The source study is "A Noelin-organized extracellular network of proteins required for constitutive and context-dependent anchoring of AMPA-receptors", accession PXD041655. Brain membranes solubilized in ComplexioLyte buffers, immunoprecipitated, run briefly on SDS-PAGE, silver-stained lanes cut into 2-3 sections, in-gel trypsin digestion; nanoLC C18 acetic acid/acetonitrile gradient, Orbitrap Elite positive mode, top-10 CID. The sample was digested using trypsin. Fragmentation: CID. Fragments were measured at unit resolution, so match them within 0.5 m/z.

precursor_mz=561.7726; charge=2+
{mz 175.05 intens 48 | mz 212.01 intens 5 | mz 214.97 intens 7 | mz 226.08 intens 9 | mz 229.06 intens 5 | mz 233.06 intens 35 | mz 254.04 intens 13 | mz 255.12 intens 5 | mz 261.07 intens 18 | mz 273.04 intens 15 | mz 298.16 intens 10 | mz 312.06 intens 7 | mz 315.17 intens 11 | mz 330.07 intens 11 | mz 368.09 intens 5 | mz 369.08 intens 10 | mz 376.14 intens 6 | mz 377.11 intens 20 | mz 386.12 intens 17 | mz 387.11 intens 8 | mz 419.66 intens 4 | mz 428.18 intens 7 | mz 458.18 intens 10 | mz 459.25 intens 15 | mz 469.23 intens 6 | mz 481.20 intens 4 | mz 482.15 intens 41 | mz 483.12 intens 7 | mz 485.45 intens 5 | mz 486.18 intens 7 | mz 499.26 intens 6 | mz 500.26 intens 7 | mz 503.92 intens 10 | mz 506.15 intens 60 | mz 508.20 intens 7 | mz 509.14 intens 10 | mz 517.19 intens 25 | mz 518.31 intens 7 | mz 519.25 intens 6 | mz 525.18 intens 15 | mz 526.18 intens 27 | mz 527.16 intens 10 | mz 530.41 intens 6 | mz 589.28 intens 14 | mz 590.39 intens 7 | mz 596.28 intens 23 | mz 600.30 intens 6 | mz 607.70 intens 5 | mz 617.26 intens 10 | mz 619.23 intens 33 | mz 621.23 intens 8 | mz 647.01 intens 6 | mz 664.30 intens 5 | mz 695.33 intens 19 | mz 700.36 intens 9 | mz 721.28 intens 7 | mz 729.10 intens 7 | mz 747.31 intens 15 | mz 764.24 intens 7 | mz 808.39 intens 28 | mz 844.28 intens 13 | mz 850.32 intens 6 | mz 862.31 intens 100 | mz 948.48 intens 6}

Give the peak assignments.
m/z 175.05: y(1) +R
m/z 377.11: y(3) +SD
m/z 506.15: y(4) +E
m/z 254.04: y(4)++
m/z 619.23: y(5) +I
m/z 747.31: y(6) +Q
m/z 862.31: y(7) +S(fo)
m/z 261.07: b(2) +FL
m/z 376.14: b(3) +S(fo)
m/z 617.26: b(5) +QI
m/z 948.48: b(8) +ESD
m/z 273.04: y(2)-NH3
m/z 844.28: y(7)-H2O
m/z 486.18: b(4)-H2O
m/z 600.30: b(5)-NH3
m/z 233.06: a(2)
m/z 589.28: a(5)

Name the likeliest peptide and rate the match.
* FLS(fo)QIESDR: 0.90

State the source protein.
Hexokinase HKDC1 (Hkdc1, Q91W97, Mus musculus), residues 783 to 791 (other genes whose proteins hold it: 3).

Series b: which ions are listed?
b2, b3, b5 and b8.

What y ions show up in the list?
y1, y3, y4, y5, y6 and y7.

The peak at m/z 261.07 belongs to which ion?
The peak at m/z 261.07 comes from b(2), that is, the first 2 residues (FL), charge 1+.